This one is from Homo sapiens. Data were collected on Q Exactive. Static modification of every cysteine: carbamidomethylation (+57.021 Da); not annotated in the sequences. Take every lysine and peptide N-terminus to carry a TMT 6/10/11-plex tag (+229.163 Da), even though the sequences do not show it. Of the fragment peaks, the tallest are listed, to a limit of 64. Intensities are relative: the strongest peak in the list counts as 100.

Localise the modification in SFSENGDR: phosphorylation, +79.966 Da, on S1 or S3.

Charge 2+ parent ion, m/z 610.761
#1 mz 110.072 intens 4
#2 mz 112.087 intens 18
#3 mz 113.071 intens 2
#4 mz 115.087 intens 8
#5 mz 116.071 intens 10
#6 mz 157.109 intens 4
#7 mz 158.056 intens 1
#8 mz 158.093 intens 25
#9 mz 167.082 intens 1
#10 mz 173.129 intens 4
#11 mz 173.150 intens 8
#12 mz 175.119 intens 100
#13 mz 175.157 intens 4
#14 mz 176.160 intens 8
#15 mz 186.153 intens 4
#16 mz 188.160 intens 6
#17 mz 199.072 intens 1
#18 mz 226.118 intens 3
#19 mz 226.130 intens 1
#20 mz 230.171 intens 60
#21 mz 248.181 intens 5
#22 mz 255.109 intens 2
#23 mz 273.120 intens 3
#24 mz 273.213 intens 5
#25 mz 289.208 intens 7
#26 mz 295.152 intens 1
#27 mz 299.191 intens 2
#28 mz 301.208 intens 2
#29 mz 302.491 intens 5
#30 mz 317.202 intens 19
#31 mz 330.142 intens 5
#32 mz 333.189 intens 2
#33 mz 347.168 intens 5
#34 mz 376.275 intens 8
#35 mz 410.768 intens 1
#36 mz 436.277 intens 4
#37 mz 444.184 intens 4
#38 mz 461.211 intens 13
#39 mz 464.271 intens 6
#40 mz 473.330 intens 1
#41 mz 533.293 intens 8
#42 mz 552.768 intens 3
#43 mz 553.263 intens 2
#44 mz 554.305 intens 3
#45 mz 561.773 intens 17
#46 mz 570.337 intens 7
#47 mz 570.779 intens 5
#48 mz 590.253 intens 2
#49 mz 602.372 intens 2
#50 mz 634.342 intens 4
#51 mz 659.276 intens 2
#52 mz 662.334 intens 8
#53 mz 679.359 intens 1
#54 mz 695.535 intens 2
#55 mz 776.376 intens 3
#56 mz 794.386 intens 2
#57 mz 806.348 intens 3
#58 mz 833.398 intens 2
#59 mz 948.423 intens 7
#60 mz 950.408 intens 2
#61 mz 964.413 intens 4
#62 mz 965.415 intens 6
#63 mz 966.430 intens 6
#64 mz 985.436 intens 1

b1 at 317.202 and b2 at 464.271 can be explained by S3 but not by S1. Modification site S3, peptide SFS(ph)ENGDR.

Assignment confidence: confident, 99%
Assignments: 112.087 -> Imm-R-NH3, 157.109 -> y1-H2O, 158.093 -> y1-NH3, 175.119 -> y1, 230.171 -> intact tag, 273.120 -> y2-NH3, 289.208 -> a1, 317.202 -> b1, 330.142 -> y3-NH3, 347.168 -> y3, 436.277 -> a2, 444.184 -> y4-NH3, 461.211 -> y4, 464.271 -> b2, 533.293 -> b3-H3PO4, 561.773 -> parent-H3PO4²⁺, 590.253 -> y5, 659.276 -> y6-H3PO4, 662.334 -> b4-H3PO4, 776.376 -> b5-H3PO4, 806.348 -> y7-H3PO4, 833.398 -> b6-H3PO4, 948.423 -> b7-H3PO4